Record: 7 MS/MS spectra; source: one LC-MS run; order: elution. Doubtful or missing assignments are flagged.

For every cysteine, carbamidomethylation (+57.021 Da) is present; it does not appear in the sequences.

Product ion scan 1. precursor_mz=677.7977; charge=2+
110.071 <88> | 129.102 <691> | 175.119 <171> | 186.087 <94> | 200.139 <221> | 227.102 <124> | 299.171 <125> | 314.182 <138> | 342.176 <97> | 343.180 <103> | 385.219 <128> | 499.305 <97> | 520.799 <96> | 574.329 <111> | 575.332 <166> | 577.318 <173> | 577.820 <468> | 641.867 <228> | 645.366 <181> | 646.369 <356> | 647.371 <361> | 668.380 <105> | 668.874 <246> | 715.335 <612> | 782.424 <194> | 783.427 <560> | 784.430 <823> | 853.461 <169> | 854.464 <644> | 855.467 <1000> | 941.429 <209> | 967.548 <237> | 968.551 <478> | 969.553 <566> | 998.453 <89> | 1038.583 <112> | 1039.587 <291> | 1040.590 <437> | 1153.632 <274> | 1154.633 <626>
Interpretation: (ac)-AEGGGPEPGEQER
Certainty: strong
Calculated monoisotopic mass: 1353.5797 Da
Error: +0.9 ppm
Peaks accounted for: 715.335 is y6; 941.429 is y8; 175.119 is y1; 998.453 is y9

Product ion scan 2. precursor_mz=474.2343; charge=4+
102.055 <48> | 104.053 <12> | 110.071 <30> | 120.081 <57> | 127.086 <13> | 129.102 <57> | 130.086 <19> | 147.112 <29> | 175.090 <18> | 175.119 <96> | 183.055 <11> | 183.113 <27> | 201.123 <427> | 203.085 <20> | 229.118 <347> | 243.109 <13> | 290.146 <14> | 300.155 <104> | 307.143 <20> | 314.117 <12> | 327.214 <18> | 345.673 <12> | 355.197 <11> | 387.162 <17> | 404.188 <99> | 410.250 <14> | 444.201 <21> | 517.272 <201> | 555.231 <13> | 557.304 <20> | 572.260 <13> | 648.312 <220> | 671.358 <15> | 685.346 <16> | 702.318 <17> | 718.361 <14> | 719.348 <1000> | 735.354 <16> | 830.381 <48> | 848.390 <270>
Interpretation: not identified

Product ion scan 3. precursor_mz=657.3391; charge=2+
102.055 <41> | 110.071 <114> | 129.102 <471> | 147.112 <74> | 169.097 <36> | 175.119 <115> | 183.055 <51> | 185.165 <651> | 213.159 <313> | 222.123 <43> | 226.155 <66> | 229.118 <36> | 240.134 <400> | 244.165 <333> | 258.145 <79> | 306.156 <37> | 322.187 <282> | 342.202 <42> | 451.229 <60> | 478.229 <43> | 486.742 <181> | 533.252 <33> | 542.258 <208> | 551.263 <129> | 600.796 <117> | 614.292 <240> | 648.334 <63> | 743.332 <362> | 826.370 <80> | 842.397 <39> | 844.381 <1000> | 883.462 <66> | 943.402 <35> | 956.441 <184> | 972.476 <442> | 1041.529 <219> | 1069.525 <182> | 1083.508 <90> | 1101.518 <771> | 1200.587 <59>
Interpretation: LVEKTEYEFR
Certainty: very strong
Calculated monoisotopic mass: 1312.6663 Da
Error: -2.0 ppm
Peaks accounted for: 844.381 is y6; 1101.518 is y8; 185.165 is a2; 972.476 is y7; 240.134 is internal-EK-H2O; 743.332 is y5; 213.159 is b2; 322.187 is y2; 614.292 is y4; 542.258 is y8-H2O++; 486.742 is y7++; 551.263 is y8++; 600.796 is y9++; 175.119 is y1; 1083.508 is y8-H2O; 826.370 is y6-H2O; 258.145 is internal-EK; 648.334 is precursor-H2O++; 451.229 is y3; 1200.587 is y9; 478.229 is y7-NH3++; 342.202 is b3; 102.055 is E immonium; 229.118 is internal-VE

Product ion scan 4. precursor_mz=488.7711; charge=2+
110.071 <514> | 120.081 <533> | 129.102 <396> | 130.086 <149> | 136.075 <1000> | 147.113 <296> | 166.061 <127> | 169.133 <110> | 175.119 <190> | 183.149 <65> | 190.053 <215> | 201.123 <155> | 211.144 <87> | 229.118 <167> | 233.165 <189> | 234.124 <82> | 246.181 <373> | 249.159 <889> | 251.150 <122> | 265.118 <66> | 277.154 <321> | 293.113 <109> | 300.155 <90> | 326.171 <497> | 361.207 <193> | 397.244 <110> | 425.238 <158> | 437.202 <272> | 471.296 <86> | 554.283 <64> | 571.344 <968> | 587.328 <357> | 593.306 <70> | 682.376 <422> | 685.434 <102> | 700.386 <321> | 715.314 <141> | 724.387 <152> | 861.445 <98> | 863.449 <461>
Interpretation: IYEPLDVK
Certainty: very strong
Calculated monoisotopic mass: 975.5277 Da
Error: -0.1 ppm
Peaks accounted for: 136.075 is Y immonium; 571.344 is y5; 249.159 is a2; 326.171 is internal-PLD; 863.449 is y7; 682.376 is y6-H2O; 129.102 is y1-H2O; 246.181 is y2; 700.386 is y6; 277.154 is b2; 147.113 is y1; 361.207 is y3; 229.118 is internal-LD; 425.238 is internal-PLDV; 201.123 is internal-LD-CO; 130.086 is y1-NH3; 293.113 is internal-YE; 211.144 is internal-PL; 265.118 is internal-YE-CO; 183.149 is internal-PL-CO

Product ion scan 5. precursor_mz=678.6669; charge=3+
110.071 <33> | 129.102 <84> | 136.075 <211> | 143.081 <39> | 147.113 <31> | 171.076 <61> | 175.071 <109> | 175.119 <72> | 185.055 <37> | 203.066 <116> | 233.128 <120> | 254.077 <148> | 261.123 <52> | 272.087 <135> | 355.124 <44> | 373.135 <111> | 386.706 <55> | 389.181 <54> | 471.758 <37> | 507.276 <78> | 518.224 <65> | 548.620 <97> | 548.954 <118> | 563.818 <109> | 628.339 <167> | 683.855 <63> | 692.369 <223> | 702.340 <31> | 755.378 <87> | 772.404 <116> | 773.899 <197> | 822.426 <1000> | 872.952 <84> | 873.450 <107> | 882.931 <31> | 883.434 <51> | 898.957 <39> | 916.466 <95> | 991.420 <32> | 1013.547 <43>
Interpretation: DSSTPYQEIAAVPSAGRER
Certainty: very strong
Calculated monoisotopic mass: 2032.9814 Da
Error: -1.2 ppm
Peaks accounted for: 822.426 is y15++; 692.369 is y13++; 136.075 is Y immonium; 773.899 is y14++; 628.339 is y12++; 272.087 is b3-H2O; 233.128 is internal-PY-CO; 203.066 is b2; 772.404 is y7; 373.135 is b4-H2O; 175.071 is a2; 563.818 is y11++; 873.450 is y16++ isotope; 916.466 is y17++; 755.378 is y7-NH3; 872.952 is y16++; 507.276 is y10++; 175.119 is y1; 518.224 is internal-PYQE; 683.855 is y13-NH3++; 386.706 is y7++; 389.181 is internal-PYQ; 261.123 is internal-PY; 1013.547 is y10; 143.081 is internal-AA; 185.055 is b2-H2O; 471.758 is y9++; 702.340 is internal-PYQEIA

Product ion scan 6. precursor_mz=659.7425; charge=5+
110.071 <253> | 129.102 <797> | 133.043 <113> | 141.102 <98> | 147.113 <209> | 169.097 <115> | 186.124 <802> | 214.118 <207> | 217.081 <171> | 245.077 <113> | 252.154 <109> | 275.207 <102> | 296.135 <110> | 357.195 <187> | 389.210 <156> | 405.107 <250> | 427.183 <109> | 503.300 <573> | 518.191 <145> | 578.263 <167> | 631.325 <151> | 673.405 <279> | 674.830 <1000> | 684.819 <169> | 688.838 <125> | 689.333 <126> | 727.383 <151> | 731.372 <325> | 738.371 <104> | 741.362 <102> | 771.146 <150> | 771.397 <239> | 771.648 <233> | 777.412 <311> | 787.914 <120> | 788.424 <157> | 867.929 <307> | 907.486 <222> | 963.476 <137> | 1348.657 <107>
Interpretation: unassigned

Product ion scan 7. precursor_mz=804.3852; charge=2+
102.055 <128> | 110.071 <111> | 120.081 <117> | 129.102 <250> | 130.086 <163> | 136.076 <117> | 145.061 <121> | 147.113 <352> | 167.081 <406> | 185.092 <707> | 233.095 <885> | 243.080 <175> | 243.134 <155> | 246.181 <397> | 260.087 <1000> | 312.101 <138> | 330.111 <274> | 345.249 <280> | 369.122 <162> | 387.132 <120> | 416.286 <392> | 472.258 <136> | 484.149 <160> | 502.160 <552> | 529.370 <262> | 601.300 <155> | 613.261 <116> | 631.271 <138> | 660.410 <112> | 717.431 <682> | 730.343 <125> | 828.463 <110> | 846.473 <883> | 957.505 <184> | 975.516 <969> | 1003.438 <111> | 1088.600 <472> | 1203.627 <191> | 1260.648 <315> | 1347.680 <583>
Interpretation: EMSGDLEEGMLAVVK
Certainty: very strong
Calculated monoisotopic mass: 1606.7582 Da
Error: -1.5 ppm
Peaks accounted for: 260.087 is internal-SGD; 975.516 is y9; 233.095 is a2; 846.473 is y8; 717.431 is y7; 1347.680 is y13; 502.160 is b5-H2O; 1088.600 is y10; 246.181 is y2; 416.286 is y4; 147.113 is y1; 1260.648 is y12; 345.249 is y3; 330.111 is b3-H2O; 529.370 is y5; 129.102 is y1-H2O; 1203.627 is y11; 957.505 is y9-H2O; 243.080 is b2-H2O; 130.086 is y1-NH3; 243.134 is internal-LE; 102.055 is a1; 145.061 is internal-SG; 387.132 is b4-H2O; 660.410 is y6; 828.463 is y8-H2O

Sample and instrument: The sample under study is from Homo sapiens. Experimental condition: material: right atrium biopsy; clinical group: mitral valve regurgitation; fraction: 3. Enzymatic digestion was performed using trypsin. Fragmentation by HCD; spectra measured on Q Exactive.